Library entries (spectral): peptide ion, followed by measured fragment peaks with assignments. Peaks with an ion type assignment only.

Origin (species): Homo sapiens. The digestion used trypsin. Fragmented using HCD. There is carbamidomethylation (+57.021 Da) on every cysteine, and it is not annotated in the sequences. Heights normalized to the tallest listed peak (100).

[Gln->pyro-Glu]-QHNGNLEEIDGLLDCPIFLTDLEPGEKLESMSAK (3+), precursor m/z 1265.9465
  120.081[8] <F immonium>
  129.102[6] <y1-H2O+>
  133.043[9] <C(cam) immonium>
  147.113[7] <y1+>
  183.149[20] <int(PI-CO)>
  211.145[6] <int(PI)>
  249.098[11] <b2+>
  305.183[11] <y3+>
  358.213[9] <int(PIF)>
  363.142[12] <b3+>
  371.175[7] <int(CPI)>
  420.163[8] <b4+>
  436.223[6] <y4+>
  471.297[6] <int(PIFL)>
  486.202[8] <int(LDCP)>
  506.208[6] <a5+>
  523.254[13] <y5+>
  534.206[32] <b5+>
  588.801[48] <y11++>
  619.299[8] <a6+>
  644.321[7] <y12-H2O++>
  647.291[40] <b6+>
  652.298[13] <y6+>
  687.371[12] <int(PIFLTD)>
  708.838[7] <b13++>
  709.340[9] <b13++ iso1>
  709.868[6] <y13++>
  710.368[7] <y13++ iso1>
  765.384[9] <y7+>
  767.379[8] <y14++>
  776.334[38] <b7+>
  817.903[12] <y15++>
  874.443[9] <y16++>
  888.348[7] <b8-NH3+>
  893.483[9] <y8+>
  905.377[47] <b8+>
  947.978[11] <y17++>
  1018.460[33] <b9+>
  1053.048[16] <y19++>
  1079.536[6] <y10+>
  1116.457[5] <b10-NH3+>
  1133.062[11] <y20++>
  1133.484[19] <b10+>
  1176.594[100] <y11+>
  1190.498[11] <b11+>
  1303.589[19] <b12+>
  1305.636[20] <y12+>
  1416.674[10] <b13+>
  1418.724[8] <y13+>
  1531.702[10] <b14+>
  1533.742[10] <y14+>
  1634.797[12] <y15+>
  1691.735[8] <b15+>
  1692.742[12] <b15+ iso1>
  1747.884[6] <y16+>
Posterior probability: 99%

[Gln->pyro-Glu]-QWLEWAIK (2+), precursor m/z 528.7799
  84.045[1] <a1+>
  84.081[8] <K-NH3 immonium>
  86.097[100] <L/I immonium>
  102.055[2] <E immonium>
  129.102[7] <y1-H2O+>
  130.086[13] <y1-NH3+>
  147.113[32] <y1+>
  157.134[4] <int(AI-CO)>
  159.092[8] <W immonium>
  185.129[1] <int(AI)>
  215.139[5] <int(LE-CO)>
  242.187[2] <y2-H2O+>
  243.134[18] <int(LE)>
  258.124[10] <int(WA)>
  260.196[13] <y2+>
  270.123[21] <a2+>
  280.108[9] <b2-H2O+>
  298.118[17] <b2+>
  316.130[4] <int(EW)>
  331.233[21] <y3+>
  371.208[1] <int(WAI)>
  380.220[1] <y6++>
  383.208[4] <a3+>
  387.165[9] <int(EWA)>
  411.201[12] <b3+>
  429.213[5] <int(WLE)>
  500.251[6] <int(LEWA)>
  517.313[34] <y4+>
  540.248[4] <b4+>
  628.343[8] <y5-H2O+>
  646.355[26] <y5+>
  726.329[2] <b5+>
  759.436[12] <y6+>
  797.363[1] <b6+>
Posterior probability: 99%

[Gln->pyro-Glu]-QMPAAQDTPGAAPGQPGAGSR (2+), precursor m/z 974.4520
  169.097[6] <int(PA)>
  175.118[2] <y1+>
  240.134[9] <int(PAA)>
  297.156[3] <int(PGAA)>
  315.130[2] <int(AQD)>
  319.173[5] <y3+>
  327.129[4] <int(QDT-H2O)>
  340.132[10] <b3+>
  345.139[10] <int(QDT)>
  368.193[21] <int(PAAQ)>
  383.174[2] <a4+>
  411.169[30] <b4+>
  416.177[5] <int(AQDT)>
  482.205[22] <b5+>
  483.217[22] <int(PAAQD)>
  527.260[2] <y6-NH3+>
  544.283[70] <y6+>
  561.787[6] <y13++>
  584.267[17] <int(PAAQDT)>
  610.265[7] <b6+>
  672.342[2] <y7+>
  712.329[4] <y8-NH3+>
  729.362[4] <y8+>
  826.426[100] <y9+>
  853.417[6] <y19++>
  880.415[7] <y10-NH3+>
  897.449[33] <y10+>
  968.501[2] <y11+>
  1025.503[5] <y12+>
  1033.433[2] <b11-H2O+>
  1122.563[80] <y13+>
  1223.611[8] <y14+>
  1338.629[10] <y15+>
Posterior probability: 99%

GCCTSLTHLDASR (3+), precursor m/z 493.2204
  110.071[58] <H immonium>
  133.042[76] <C(cam) immonium>
  171.076[24] <int(TS-H2O)>
  173.127[26] <int(SL-CO)>
  175.118[26] <y1+>
  189.085[9] <int(TS)>
  190.063[48] <a2+>
  201.122[13] <int(SL)>
  218.058[72] <b2+>
  234.089[31] <int(CT-CO)>
  239.113[19] <int(TH)>
  244.073[9] <int(CT-H2O)>
  251.148[6] <int(HL)>
  262.084[31] <int(CT)>
  331.105[33] <int(CTS-H2O)>
  333.186[61] <y3+>
  349.116[17] <int(CTS)>
  349.681[60] <y6++>
  400.205[49] <y7++>
  448.212[54] <y4+>
  456.747[21] <y8++>
  474.213[17] <y12+++>
  491.258[18] <y9-H2O++>
  500.263[61] <y9++>
  541.780[14] <y10-H2O++>
  550.786[81] <y10++>
  561.297[87] <y5+>
  621.794[20] <y11-H2O++>
  622.289[33] <y11-NH3++>
  630.801[100] <y11++>
  698.354[91] <y6+>
  799.402[91] <y7+>
  912.486[28] <y8+>
  999.516[54] <y9+>
Posterior probability: 99%